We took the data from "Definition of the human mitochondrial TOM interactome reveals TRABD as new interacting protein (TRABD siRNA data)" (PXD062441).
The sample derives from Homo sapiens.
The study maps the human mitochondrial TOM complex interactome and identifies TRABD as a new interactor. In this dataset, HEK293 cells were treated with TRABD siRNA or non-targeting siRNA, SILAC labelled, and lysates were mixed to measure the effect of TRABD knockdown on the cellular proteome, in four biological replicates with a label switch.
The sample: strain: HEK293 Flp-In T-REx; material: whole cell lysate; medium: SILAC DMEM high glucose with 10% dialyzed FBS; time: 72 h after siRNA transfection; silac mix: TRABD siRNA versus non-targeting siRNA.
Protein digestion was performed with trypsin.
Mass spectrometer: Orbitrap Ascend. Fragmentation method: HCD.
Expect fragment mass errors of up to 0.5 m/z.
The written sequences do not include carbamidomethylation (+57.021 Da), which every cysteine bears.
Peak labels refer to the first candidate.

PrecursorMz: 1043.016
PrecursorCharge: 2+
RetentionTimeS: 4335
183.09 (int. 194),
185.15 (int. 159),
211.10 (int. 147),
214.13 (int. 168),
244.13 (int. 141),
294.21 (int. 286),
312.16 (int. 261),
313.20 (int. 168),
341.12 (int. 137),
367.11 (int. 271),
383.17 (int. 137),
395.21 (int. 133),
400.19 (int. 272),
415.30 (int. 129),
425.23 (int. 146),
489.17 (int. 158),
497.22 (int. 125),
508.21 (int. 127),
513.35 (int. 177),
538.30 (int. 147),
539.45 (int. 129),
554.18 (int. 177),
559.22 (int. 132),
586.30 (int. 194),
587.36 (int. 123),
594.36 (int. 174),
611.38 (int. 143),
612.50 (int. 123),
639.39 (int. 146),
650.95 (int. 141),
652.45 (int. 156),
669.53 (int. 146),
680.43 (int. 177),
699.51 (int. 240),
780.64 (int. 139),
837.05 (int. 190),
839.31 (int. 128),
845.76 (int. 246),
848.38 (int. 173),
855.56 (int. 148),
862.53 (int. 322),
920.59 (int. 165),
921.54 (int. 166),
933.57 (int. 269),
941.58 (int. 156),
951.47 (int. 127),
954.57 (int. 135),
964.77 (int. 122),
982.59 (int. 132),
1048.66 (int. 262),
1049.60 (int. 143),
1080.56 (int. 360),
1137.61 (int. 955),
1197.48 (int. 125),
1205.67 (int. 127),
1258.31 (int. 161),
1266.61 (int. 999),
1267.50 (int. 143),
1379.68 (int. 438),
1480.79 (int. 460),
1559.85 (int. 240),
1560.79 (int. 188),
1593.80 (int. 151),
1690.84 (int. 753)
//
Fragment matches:
185.15 → y1
313.20 → y3
400.19 → y4
586.30 → y5
699.51 → y6
862.53 → y7
933.57 → y8
1080.56 → y9
1137.61 → y10
1266.61 → y11
1379.68 → y12
1480.79 → y13
1593.80 → y14
1690.84 → y15
395.21 → b4
383.17 → y4-NH3
214.13 → b3-H2O
1205.67 → b12-H2O
367.11 → a4
1267.50 → y11 isotope
Rank 1: SSGYPLTIEGFAYLWSGAR[Label:13C(6)15N(4)]
How sure: confident, 99%
Competing matches: none in contention
Theoretical neutral mass: 2084.0243 Da | Intensity explained: 49% | Backbone bonds with an ion: 14 of 18 | Organism: Homo sapiens | Measured neutral mass: 2084.017 Da